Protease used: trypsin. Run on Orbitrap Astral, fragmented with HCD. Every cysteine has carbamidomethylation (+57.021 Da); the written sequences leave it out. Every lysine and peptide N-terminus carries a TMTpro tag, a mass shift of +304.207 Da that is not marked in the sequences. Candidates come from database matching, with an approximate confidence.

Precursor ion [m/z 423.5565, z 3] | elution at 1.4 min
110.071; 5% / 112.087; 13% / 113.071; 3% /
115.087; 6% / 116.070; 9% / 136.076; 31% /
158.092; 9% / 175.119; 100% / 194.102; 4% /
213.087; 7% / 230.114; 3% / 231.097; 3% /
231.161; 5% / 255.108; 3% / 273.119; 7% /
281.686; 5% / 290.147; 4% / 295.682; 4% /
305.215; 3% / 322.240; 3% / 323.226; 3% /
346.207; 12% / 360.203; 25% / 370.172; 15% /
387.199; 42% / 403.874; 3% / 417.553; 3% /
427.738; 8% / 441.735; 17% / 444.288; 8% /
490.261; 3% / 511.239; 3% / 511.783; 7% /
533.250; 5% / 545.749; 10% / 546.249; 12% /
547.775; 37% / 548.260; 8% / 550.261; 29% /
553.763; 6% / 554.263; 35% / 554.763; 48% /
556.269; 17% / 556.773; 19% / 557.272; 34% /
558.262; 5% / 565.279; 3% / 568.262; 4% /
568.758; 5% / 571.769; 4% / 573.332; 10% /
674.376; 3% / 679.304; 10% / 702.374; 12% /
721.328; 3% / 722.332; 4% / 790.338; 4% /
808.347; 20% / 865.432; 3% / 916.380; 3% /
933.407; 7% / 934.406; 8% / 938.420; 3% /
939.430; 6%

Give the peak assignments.
175.119,y1
290.147,y2
387.199,y3
194.102,y3^2+
550.261,y4
679.304,y5
808.347,y6
231.161,b1^2+
295.682,b2^2+
360.203,b3^2+
441.735,b4^2+
490.261,b5^2+
547.775,b6^2+
158.092,y1-17
273.119,y2-17
370.172,y3-17
790.338,y6-18
573.332,b2-17
702.374,b3-17
865.432,b4-17
417.553,precursor-18^3+
213.087,int(PD)
112.087,immonium R-17
136.076,immonium Y
305.215,tag ion

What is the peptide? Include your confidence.
1) REEYPDR (0.99)

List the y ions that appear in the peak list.
y1, y2, y3, y4, y5 and y6.